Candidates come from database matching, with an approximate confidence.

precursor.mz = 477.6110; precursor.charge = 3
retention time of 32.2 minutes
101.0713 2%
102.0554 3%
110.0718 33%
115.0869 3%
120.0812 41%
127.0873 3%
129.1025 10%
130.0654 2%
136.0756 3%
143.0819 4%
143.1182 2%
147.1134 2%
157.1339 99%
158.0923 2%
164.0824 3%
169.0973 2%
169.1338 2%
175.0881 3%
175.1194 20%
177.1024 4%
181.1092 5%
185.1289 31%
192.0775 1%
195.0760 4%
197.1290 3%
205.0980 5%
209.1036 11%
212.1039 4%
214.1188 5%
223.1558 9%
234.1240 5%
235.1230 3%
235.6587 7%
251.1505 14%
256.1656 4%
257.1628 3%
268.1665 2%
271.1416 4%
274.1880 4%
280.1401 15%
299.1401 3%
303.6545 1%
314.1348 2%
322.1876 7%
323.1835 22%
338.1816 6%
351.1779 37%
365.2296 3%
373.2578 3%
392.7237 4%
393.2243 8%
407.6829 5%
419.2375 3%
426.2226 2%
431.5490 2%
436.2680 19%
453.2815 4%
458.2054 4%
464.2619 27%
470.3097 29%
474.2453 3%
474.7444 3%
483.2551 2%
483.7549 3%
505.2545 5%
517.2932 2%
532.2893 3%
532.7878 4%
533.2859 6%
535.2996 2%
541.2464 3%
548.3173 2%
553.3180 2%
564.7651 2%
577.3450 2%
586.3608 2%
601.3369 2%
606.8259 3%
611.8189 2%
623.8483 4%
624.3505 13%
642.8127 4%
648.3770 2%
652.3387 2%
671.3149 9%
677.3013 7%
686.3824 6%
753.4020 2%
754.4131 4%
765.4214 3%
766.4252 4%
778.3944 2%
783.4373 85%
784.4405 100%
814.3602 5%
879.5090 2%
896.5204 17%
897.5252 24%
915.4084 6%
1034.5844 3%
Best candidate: ALAAAHLPSEPVVR, 0.90; else AIAAAHLPSEPVVR, 0.10
The sequence fits with Ile and with Leu.
Modified residues: none | Theoretical neutral mass: 1429.8041 Da | Precursor mass error: +4.9 ppm | Backbone bonds with an ion: 10 of 13 | Precursor neutral mass: 1429.811 Da | Order taken from the database: A1-L2, S9-E10
Assignments (best match):
ion	m/z
imm(E)	102.0554
imm(H)	110.0718
a2	157.1339
y1-NH3	158.0923
y1	175.1194
b2	185.1289
internal-AAA	214.1188
y4(2+)	235.6587
b3	256.1656
y2-NH3	257.1628
y2	274.1880
internal-AAH	280.1401
internal-PSE	314.1348
internal-AHL	322.1876
internal-AAAH	351.1779
y3	373.2578
internal-AAHL	393.2243
internal-AHLP	419.2375
y4-NH3	453.2815
y4	470.3097
y9(2+)	517.2932
b6	535.2996
y12(2+)	623.8483
b7	648.3770
y6	686.3824
y7-H2O	765.4214
y7	783.4373
y8	896.5204

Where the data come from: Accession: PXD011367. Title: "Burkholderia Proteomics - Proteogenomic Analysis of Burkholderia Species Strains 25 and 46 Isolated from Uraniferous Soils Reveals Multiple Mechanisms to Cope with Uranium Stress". The biological source of the sample is Burkholderia sp. H5.7(2011). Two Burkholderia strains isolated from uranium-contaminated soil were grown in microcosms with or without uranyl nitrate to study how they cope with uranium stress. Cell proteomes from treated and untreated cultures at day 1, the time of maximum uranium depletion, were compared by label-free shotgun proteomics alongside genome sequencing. Sample details: strain: SRS-46; genome: SAMN08567954; material: cells; treatment: untreated (no uranium); dose: 0 µM uranium; time: 1 day; medium: 4 M medium with 0.04% yeast extract. The protease here was trypsin. Which instrument? Q Exactive.